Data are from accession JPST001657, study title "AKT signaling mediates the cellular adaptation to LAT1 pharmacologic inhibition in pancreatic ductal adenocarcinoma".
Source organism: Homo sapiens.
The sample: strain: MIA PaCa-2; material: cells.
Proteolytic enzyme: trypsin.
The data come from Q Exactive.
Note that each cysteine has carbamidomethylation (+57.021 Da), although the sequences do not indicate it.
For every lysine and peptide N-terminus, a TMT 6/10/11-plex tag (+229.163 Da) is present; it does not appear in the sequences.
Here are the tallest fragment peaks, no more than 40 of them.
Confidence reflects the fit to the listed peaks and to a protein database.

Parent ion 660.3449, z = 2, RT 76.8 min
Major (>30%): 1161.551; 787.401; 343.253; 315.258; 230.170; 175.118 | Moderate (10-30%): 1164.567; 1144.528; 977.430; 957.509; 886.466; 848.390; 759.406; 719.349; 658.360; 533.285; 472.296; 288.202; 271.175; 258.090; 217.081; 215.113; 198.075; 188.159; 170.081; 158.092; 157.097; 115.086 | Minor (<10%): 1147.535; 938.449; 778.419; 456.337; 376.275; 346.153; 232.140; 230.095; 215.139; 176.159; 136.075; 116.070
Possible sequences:
  LEEGEVAMGR | near certain
Formula: C52[13C]4H95N14[15N]O19S
Calculated monoisotopic mass: 1318.6754 Da
Mass error: -0.1 ppm
Backbone bonds with an ion: 9 of 9
Protein match: Protein RRP5 homolog (PDCD11, Q14690)
Organism: Homo sapiens
Order taken from the database: none
Ions assigned: 175.118: y1; 232.140: y2; 533.285: y5; 719.349: y7; 848.390: y8; 977.430: y9; 343.253: b1; 472.296: b2; 658.360: b4; 787.401: b5; 886.466: b6; 957.509: b7; 158.092: y1-NH3; 215.113: y2-NH3; 346.153: y3-NH3; 315.258: a1; 759.406: a5; 230.170: cleaved tag